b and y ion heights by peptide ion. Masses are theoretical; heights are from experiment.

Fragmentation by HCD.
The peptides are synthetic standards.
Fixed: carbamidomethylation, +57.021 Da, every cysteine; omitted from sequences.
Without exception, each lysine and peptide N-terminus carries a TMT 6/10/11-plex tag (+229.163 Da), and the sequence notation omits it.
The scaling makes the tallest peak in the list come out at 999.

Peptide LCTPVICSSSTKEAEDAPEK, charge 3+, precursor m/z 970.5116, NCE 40
343.254(809) b1
376.276(889) y1
503.285(879) b2
505.318(120) y2
602.371(949) y3
604.333(659) b3
673.408(999) y4
788.435(150) y5
800.454(460) b5
875.467(40) y12 2+
896.989(50) b12 2+
913.538(220) b6
917.478(110) y6
918.983(40) y13 2+
988.515(130) y7
1073.568(90) b7
1117.557(120) y8
1119.063(100) b16 2+
1160.600(50) b8
1247.633(60) b9

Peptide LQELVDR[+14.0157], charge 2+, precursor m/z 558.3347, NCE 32
189.135(999) y1
304.162(30) y2
343.254(230) b1
403.230(30) y3
471.313(70) b2
516.314(120) y4
600.355(280) b3
645.357(60) y5
713.440(220) b4
773.415(220) y6
812.508(180) b5
927.535(749) b6

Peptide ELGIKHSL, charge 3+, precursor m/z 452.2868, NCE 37
110.071(739) imm(H)
132.102(60) y1
219.134(90) y2
356.193(60) y3
359.213(110) b1
472.297(60) b2
500.334(999) b5 2+
529.318(240) b3
568.863(40) b6 2+
642.402(60) b4
713.451(10) y4

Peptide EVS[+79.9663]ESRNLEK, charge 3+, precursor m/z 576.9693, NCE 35
359.213(90) b1
376.276(210) y1
444.777(30) y5 2+
458.281(50) b2
488.293(999) y6 2+
505.318(230) y2
552.814(130) y7 2+
618.402(90) y3
732.445(120) y4

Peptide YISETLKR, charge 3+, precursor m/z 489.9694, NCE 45
175.119(949) y1
266.692(20) y2 2+
323.234(30) y3 2+
373.758(190) y4 2+
393.234(999) b1
438.279(30) y5 2+
481.795(70) y6 2+
506.318(539) b2
532.377(30) y2
538.337(120) y7 2+
593.350(440) b3
645.461(30) y3
647.395(70) b7 2+
722.392(430) b4
746.509(70) y4
823.440(210) b5
875.551(50) y5
936.524(60) b6
962.583(170) y6
1075.667(90) y7

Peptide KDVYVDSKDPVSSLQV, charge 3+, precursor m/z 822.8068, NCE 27
246.145(333) y2
351.731(416) b2 2+
359.229(83) y3
401.265(166) b3 2+
482.797(166) b4 2+
532.331(166) b5 2+
533.293(83) y5
589.845(500) b6 2+
729.414(250) y7
811.990(250) b8 2+
869.503(999) b9 2+
967.564(375) b11 2+
1011.080(125) b12 2+
1054.596(208) b13 2+
1111.138(458) b14 2+
1175.167(42) b15 2+
1288.731(83) y10